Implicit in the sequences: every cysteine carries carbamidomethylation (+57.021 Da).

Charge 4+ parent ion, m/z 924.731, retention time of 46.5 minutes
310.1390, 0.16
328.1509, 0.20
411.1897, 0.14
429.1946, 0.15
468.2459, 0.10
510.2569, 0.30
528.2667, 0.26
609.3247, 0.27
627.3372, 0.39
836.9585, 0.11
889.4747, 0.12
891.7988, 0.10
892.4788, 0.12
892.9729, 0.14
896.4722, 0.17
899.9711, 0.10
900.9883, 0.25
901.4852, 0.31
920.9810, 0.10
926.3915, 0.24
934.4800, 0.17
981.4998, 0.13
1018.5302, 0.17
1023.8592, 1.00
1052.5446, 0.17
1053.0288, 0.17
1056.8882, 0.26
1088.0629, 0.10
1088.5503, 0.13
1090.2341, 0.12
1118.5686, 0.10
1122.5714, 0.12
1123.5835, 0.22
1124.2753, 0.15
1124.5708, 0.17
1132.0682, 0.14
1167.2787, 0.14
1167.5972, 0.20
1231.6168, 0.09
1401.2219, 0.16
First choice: TPETVVPTAPELQASASTDQPVTSEPTSRTTRGRK
Match probability: 0.90
Modifications: none
Elemental formula: C154H259N47O58
Calculated monoisotopic mass: 3694.8762 Da
Bond coverage: 10 of 34
Observed mass: 3694.895 Da
Peaks accounted for: y29^3+ (1023.8592); b6 (627.3372); y16^2+ 13C (901.4852); b5-18 (510.2569); b6-18 (609.3247); y30^3+ (1056.8882); b5 (528.2667); y16^2+ (900.9883); y32^3+ (1123.5835); b3 (328.1509); b9 (896.4722); y19^2+ (1052.5446); b3-18 (310.1390); b4 (429.1946); y16-17^2+ 13C (892.9729); b4-18 (411.1897); b11 (1122.5714); y16-17^2+ (892.4788); y15^2+ (836.9585); PELQ internal (468.2459); y20^2+ (1088.0629)

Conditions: Taxon: Homo sapiens. The peptides result from digestion with trypsin. Fragmentation method: HCD.